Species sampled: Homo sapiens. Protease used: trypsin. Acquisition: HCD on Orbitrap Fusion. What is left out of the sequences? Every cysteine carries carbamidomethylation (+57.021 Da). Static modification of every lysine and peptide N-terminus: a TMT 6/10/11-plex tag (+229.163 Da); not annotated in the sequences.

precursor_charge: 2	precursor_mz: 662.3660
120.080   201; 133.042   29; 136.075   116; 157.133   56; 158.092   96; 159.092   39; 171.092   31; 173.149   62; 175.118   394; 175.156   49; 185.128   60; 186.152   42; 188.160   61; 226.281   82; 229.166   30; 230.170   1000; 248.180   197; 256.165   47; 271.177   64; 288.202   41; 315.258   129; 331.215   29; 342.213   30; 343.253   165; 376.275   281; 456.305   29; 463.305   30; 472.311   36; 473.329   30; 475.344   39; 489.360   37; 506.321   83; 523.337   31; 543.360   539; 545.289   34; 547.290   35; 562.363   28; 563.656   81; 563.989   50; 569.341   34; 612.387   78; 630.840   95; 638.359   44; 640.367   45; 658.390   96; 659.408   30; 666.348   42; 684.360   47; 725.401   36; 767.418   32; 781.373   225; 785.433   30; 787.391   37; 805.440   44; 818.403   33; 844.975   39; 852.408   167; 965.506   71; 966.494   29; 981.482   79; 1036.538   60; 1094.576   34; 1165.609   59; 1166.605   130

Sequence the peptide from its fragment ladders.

The neutral mass calculated from the precursor m/z 662.3660 and charge 2+ is 1322.717 Da.

y ions read from the C-terminal end; the starting point is water plus a proton (19.018):
y1 175.118: +156.100 = R
y2 288.202: +113.084 = L/I
y? 543.360: +255.158 = a gap that fits R + V (order open)
y? 658.390: +115.030 = possibly D
y? 818.403: +160.013 = C(+57.02)
y? 981.482: +163.079 = Y
MH+ minus the last y ion: 342.24 = L/I with the terminal +229.16

The b series is read from the N-terminus and starts from a proton (1.007):
b1 343.253: +342.246 = L/I with the terminal +229.16
b2 506.321: +163.068 = Y
b3 666.348: +160.027 = C(+57.02)
b4 781.373: +115.025 = possibly D
b5 852.408: +71.035 = A
b6 965.506: +113.098 = L/I
b7 1036.538: +71.032 = A
From: last b ion; to: whole peptide (MH+ - H2O); difference: 269.18 = a gap that fits L/I + R (order open)

Sequence with mass gaps: LYC(115.025 Da)ALALR. I and L are not distinguished.

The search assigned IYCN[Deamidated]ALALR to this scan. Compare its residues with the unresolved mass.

- N[Deamidated]: calculated 115.027, observed 115.025
The peptide's calculated mass is 1322.722 Da.

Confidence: 99%
Fragment matches:
mz,ion
133.042,Imm-C(cam)
136.075,Imm-Y
157.133,internal AL-28
158.092,y1-17
175.118,y1
185.128,internal AL
230.170,intact tag
256.165,internal ALA
271.177,y2-17
288.202,y2
315.258,a1
342.213,y3-17
343.253,b1
506.321,b2
543.360,y5
638.359,a3
658.390,y6
666.348,b3
781.373,b4
818.403,y7
852.408,b5
965.506,b6
981.482,y8
1036.538,b7